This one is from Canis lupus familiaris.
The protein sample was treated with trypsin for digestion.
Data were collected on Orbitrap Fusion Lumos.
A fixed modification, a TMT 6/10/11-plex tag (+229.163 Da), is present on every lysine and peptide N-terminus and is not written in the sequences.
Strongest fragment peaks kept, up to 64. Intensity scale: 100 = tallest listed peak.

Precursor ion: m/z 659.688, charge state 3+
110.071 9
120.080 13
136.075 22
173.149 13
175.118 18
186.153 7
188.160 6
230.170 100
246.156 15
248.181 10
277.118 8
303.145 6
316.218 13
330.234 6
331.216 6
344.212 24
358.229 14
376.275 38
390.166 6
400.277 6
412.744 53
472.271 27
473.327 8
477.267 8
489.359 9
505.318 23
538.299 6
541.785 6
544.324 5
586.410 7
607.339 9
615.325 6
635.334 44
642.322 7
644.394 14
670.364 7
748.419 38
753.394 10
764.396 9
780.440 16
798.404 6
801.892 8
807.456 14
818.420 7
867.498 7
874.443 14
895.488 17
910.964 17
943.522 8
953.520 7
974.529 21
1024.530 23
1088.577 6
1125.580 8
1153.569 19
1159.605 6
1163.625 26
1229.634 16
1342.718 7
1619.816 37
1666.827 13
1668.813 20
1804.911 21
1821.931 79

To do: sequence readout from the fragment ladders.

For precursor m/z 659.688 and charge 3+: neutral mass 1976.042 Da.

From a start of water plus a proton (19.018), the y ions read from the C-terminal end:
y1 376.275: +357.257 = K(+229.16)
y2 505.318: +129.043 = E
y ion 953.520: +448.202 = an unassigned stretch
y ion 1229.634: +276.114 = a gap that could be E + F
y ion 1342.718: +113.084 = L/I
y ion 1619.816: +277.098 = a gap that could be N + Y
Between the last y ion and the whole peptide (MH+): 357.23 = Q with the terminal +229.16

b ladder, starting at 1.007 for a proton, read from the N-terminus:
b1 358.229: +357.222 = Q with the terminal +229.16
b2 472.271: +114.042 = N
b3 635.334: +163.063 = Y
b4 748.419: +113.085 = L/I
b5 895.488: +147.069 = F
b6 1024.530: +129.042 = E
b7 1153.569: +129.039 = E

Between the cleavages of b 1153.569 and y 505.318, by the precursor mass: 319.17 = a gap that could be R + Y

The steps fix QNYLFEE[319.17 Da]EK, where a mass stands for residues that they leave open. Any L could be I.

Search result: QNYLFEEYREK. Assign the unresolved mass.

Gap 319.17 -> YR (319.164)
Calculated mass 1976.041 Da; observed 1976.042 Da.

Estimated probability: 99%
Fragment assignments: {"immonium F": 120.080, "immonium Y": 136.075, "cleaved tag": 230.170, "internal FE": 277.118, "a1": 330.234, "y3++": 331.216, "b1": 358.229, "y1": 376.275, "y4++": 412.744, "b2": 472.271, "y5++": 477.267, "y2": 505.318, "y6++": 541.785, "a3": 607.339, "y7++": 615.325, "b3": 635.334, "y3-NH3": 644.394, "b4": 748.419, "y9++": 753.394, "y4-NH3": 807.456, "b5": 895.488, "y5": 953.520, "b6": 1024.530, "a7": 1125.580, "b7": 1153.569, "y7": 1229.634, "y8": 1342.718, "y10": 1619.816}